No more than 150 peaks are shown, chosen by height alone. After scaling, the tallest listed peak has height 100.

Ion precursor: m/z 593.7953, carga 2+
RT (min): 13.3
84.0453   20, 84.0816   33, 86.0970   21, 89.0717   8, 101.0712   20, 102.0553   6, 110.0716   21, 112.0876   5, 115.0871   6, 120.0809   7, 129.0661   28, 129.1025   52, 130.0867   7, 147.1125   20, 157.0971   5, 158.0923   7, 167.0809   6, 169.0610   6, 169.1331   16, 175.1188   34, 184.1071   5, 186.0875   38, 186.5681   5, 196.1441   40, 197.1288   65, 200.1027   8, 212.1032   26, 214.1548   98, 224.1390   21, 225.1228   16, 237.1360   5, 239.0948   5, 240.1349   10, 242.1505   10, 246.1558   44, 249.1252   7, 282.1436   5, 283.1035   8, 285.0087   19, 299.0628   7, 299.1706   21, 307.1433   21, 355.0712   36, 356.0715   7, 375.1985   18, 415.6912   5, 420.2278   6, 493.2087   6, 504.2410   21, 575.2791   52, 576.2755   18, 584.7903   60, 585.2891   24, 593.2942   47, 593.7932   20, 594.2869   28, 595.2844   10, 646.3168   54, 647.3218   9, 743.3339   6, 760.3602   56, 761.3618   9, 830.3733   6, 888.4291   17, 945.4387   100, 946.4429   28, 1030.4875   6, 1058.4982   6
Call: QIGQNAAEEAR - 0.99
Modifications: none
Formula: C47H79N17O19
Taxon: Myxococcus xanthus
Order not fixed by the main ion series: Q1-I2
Assignments: 175.1188 is y1+; 246.1558 is y2+; 375.1985 is y3+; 504.2410 is y4+; 575.2791 is y5+; 646.3168 is y6+; 760.3602 is y7+; 945.4387 is y9+; 242.1505 is b2+; 299.1706 is b3+; 158.0923 is y1-NH3+; 743.3339 is y7-NH3+; 224.1390 is b2-H2O+; 225.1228 is b2-NH3+; 282.1436 is b3-NH3+; 101.0712 is a1+; 214.1548 is a2+; 584.7903 is prec-H2O++; 593.7932 is prec++; 186.0875 is int. GQ; 84.0453 is Imm-E-H2O; 86.0970 is Imm-L/I; 102.0553 is Imm-E; 112.0876 is Imm-R-NH3; 585.2891 is prec-H2O++ M+1; 647.3218 is y6+ M+1; 761.3618 is y7+ M+1; 946.4429 is y9+ M+1

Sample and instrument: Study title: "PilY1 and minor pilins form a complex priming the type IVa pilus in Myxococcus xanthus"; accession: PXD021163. organism=Myxococcus xanthus DK 1622. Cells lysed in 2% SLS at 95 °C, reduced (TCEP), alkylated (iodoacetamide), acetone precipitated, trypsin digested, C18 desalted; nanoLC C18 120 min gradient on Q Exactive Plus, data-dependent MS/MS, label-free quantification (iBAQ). Protein cleavage by trypsin.